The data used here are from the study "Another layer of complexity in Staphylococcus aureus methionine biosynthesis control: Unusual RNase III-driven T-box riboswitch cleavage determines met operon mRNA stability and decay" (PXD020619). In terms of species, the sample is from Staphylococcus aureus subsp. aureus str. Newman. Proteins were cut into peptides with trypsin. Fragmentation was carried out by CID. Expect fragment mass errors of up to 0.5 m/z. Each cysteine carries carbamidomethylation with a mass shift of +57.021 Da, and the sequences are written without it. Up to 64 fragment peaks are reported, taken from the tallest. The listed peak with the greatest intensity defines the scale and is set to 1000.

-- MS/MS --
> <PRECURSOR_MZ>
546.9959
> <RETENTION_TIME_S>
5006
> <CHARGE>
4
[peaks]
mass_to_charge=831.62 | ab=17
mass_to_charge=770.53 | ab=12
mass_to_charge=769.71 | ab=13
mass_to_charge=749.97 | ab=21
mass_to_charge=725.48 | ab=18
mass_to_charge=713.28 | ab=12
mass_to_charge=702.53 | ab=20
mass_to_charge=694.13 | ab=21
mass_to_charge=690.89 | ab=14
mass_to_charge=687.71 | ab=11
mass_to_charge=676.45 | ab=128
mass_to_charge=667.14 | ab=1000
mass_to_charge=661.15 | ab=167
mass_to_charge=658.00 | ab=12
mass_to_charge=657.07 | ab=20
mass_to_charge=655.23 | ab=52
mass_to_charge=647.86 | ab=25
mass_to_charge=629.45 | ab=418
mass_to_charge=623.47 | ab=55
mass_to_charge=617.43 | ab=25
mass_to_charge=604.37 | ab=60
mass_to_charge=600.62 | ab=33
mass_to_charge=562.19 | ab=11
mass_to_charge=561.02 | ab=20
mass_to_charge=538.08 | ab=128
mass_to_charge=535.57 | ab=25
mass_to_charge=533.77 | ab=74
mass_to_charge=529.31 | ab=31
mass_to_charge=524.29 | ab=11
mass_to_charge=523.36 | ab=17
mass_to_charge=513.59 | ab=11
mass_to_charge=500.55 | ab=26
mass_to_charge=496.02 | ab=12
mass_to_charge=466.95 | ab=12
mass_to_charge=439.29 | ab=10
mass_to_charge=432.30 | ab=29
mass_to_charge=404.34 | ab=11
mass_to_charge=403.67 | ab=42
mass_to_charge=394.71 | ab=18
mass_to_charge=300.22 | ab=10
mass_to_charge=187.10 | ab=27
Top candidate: DALSHYFGSSGQHSSYFER(+10.01)
Match confidence: 0.99
Competing matches: none in contention
PTMs: a heavy SILAC label on R19; Calculated monoisotopic mass: 2183.9536 Da; Precursor mass error: +0.4 ppm; Bonds covered: 7 of 18; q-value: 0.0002; Protein: Signal transduction protein TRAP (traP, Q7A2Q4); Taxon: Staphylococcus aureus; Measured neutral mass: 2183.954 Da
Peak identities: 667.14 (y17+++) | 629.45 (y16+++) | 661.15 (y17-H2O+++) | 676.45 (y12++) | 604.37 (y10++) | 432.30 (y11+++) | 187.10 (b2+) | 647.86 (y11++) | 749.97 (y13++) | 561.02 (y9++)